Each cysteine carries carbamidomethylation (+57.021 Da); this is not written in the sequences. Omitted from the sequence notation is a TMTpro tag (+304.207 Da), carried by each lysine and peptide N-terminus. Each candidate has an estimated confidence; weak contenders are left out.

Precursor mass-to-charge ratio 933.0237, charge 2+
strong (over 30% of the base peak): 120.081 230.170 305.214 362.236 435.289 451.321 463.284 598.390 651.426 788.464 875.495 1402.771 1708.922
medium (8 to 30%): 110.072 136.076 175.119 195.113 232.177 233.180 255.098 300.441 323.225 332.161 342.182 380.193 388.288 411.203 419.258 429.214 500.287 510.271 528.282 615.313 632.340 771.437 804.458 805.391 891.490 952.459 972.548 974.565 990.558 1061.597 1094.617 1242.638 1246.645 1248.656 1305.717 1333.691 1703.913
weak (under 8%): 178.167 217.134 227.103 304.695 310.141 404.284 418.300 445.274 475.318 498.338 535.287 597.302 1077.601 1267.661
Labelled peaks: 451.321 y1+; 598.390 y2+; 788.464 y3+; 875.495 y4+; 974.565 y5+; 1061.597 y6+; 1305.717 y8+; 1402.771 y9+; 362.236 b1+; 463.284 b2+; 804.458 b5+; 891.490 b6+; 990.558 b7+; 1267.661 b9+; 771.437 y3-NH3+; 445.274 b2-H2O+; 972.548 b7-H2O+; 435.289 a2+; 195.113 int(PP); 332.161 int(PFS); 342.182 int(PPF); 429.214 int(PPFS); 528.282 int(PPFSV); 615.313 int(PPFSVS); 120.081 immonium F; 305.214 tag ion
Plausible peptides:
1. GTPPFSVSW[Trp->Kynurenin]FK: probable
Modified residues: oxidation to kynurenine on W9
Formula: C77[13C]14H135N15[15N]4O22
Explained intensity: 59%
Cleavages seen: 9 of 10
Protein: Titin (TTN, Q8WZ42)
Order not shown by the fragments: P4-F5

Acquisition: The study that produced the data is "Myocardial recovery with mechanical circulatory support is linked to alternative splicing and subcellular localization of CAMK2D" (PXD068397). The sample was sourced from Homo sapiens. The sample was digested using trypsin. MS used: Q Exactive HF-X. Processing: isotope clusters collapsed and converted to charge 1; other peaks left as measured.